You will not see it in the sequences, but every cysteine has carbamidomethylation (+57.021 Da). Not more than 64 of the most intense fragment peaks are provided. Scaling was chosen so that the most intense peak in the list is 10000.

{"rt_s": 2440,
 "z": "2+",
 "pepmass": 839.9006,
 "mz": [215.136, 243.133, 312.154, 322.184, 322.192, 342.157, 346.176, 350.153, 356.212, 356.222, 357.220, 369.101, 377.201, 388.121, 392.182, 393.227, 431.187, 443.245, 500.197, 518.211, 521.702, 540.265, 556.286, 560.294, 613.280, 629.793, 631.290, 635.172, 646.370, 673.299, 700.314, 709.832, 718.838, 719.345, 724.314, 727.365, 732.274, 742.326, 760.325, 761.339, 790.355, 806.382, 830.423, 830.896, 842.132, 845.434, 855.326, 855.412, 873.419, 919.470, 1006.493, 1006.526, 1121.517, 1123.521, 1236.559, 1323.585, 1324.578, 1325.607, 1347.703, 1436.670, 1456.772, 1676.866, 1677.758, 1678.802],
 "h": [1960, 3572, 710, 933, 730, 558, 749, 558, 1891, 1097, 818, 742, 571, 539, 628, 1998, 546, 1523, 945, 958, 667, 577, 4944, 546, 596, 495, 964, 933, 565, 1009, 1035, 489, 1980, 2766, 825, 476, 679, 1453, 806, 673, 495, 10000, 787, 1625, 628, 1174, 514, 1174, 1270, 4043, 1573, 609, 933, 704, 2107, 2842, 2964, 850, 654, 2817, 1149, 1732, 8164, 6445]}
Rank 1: LELSDDSLSYYAFR
Chance of being right: 99%
Mods: none | Molecular formula: C76H111N17O26 | Calculated monoisotopic mass: 1677.7886 Da | Precursor error: -1.2 ppm | Bonds covered: 11 of 13 | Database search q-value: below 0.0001 | Protein's organism: Caulobacter vibrioides | Residues whose order the peaks leave open: L1-E2, F13-R14
Peak labels: y2 (322.184), y3 (393.227), y4 (556.286), y5 (719.345), y6 (806.382), y7 (919.470), y8 (1006.493), y9 (1121.517), y10 (1236.559), y11 (1323.585), y12 (1436.670), y12^2 (718.838), b2 (243.133), b3 (356.222), b4 (443.245), b6 (673.299), b7 (760.325), b8 (873.419), b10 (1123.521), y12-18^2 (709.832), b5-18 (540.265), b7-18 (742.326), b8-18 (855.412), a2 (215.136), p-18^2 (830.896), p (1678.802), y11 M+1 (1324.578)

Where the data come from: Sample from Caulobacter vibrioides NA1000. Sample details: strain: NA1000; material: whole cells. Digestion was done with trypsin. Mass spectrometer used: timsTOF Pro.